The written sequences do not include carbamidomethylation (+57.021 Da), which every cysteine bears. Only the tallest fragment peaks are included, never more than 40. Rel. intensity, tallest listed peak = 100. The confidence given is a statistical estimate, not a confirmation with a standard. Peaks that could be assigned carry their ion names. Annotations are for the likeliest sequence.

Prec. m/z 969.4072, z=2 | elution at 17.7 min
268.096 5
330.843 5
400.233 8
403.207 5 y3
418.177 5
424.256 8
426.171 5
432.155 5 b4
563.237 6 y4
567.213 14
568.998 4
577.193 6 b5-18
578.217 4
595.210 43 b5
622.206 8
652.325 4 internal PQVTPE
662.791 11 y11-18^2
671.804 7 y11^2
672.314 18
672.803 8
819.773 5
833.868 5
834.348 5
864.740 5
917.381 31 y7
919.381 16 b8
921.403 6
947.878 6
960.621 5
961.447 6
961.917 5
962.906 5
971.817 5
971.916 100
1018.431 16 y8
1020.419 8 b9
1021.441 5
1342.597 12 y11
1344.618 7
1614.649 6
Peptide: VDCGYPQVTPEQCNNR picked at isotope +1
Estimated confidence: favoured, 80%
Next best: VDCGYPEVTPEQCNNR [outside chance, 10%]
The evidence is split between these peptides.

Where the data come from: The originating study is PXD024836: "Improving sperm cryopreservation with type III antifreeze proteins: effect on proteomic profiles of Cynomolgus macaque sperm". Recorded for this sample: organism: Macaca fascicularis; material: sperm. Cleavage enzyme: trypsin. Instrument used: timsTOF Pro.